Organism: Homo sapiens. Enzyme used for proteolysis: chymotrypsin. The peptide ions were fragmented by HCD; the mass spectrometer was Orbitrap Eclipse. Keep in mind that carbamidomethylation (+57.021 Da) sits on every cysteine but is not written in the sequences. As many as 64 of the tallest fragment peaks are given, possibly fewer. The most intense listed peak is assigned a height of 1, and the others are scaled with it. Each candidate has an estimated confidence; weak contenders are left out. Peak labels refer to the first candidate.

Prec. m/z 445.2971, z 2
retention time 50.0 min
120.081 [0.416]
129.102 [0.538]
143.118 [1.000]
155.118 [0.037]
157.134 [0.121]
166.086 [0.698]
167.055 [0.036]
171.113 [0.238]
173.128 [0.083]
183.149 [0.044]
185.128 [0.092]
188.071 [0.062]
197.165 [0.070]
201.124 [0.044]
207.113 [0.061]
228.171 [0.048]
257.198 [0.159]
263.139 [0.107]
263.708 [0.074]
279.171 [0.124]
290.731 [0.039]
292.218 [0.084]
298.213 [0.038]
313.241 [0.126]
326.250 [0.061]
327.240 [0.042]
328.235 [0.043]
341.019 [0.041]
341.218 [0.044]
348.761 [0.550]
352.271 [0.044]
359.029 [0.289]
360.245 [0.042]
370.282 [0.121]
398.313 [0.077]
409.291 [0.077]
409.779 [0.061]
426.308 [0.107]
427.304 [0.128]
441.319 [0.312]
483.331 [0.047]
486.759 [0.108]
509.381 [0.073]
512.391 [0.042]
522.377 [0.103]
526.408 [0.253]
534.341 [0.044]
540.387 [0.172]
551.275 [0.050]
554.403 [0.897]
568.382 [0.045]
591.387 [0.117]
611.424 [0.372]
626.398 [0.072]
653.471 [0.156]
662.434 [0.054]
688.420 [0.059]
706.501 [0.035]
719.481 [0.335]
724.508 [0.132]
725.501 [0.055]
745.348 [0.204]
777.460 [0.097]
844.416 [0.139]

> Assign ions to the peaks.
120.08 (imm. F) | 143.12 (a2) | 157.13 (internal IA-CO) | 166.09 (y1) | 171.11 (b2) | 185.13 (internal IA) | 228.17 (internal VK) | 257.20 (internal KK) | 279.17 (y2) | 298.21 (internal IAI) | 360.25 (y6 2+) | 370.28 (internal KKI) | 409.29 (b4-H2O) | 409.78 (y7 2+) | 426.31 (internal KIAI) | 427.30 (b4) | 441.32 (internal KKIA) | 512.39 (a5) | 522.38 (b5-H2O) | 540.39 (b5) | 591.39 (y5) | 611.42 (b6) | 706.50 (b7-H2O) | 719.48 (y6) | 724.51 (b7)

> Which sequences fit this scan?
1) AVKKIAIF: 0.99